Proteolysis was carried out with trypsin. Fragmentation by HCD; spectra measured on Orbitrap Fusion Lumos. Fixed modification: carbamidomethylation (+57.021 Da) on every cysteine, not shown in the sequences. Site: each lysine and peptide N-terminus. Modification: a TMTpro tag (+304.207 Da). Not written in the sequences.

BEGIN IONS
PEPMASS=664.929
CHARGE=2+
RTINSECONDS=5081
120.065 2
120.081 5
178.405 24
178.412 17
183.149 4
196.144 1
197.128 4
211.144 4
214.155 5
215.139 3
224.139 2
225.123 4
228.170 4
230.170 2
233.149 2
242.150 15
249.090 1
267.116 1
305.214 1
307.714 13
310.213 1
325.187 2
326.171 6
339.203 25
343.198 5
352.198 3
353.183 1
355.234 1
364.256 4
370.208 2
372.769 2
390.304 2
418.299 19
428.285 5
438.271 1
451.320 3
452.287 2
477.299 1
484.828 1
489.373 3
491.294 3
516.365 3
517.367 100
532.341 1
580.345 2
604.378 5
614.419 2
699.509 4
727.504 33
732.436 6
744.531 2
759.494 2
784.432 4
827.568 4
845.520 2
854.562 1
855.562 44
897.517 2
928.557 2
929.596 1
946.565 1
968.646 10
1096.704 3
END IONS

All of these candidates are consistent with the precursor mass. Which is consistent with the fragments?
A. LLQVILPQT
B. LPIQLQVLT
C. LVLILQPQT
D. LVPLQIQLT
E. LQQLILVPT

D. b and y ions matched in the spectrum: 2 for A, 4 for B, 3 for C, 9 for D and 2 for E.

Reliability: confident, 99%
Fragment ions: 120.065: y1 +T | 233.149: y2 +L | 418.299: b1 +L | 517.367: b2 +V | 614.419: b3 +P | 727.504: b4 +L | 855.562: b5 +Q | 968.646: b6 +I | 1096.704: b7 +Q | 215.139: y2-H2O | 343.198: y3-H2O | 390.304: a1 | 489.373: a2 | 699.509: a4 | 827.568: a5 | 183.149: internal PL-CO | 197.128: internal VP | 211.144: internal PL | 214.155: internal LQ-CO | 242.150: internal LQ | 310.213: internal VPL | 339.203: internal PLQ | 355.234: internal LQI | 370.208: internal QIQ | 438.271: internal VPLQ | 452.287: internal PLQI | 580.345: internal PLQIQ | 305.214: whole tag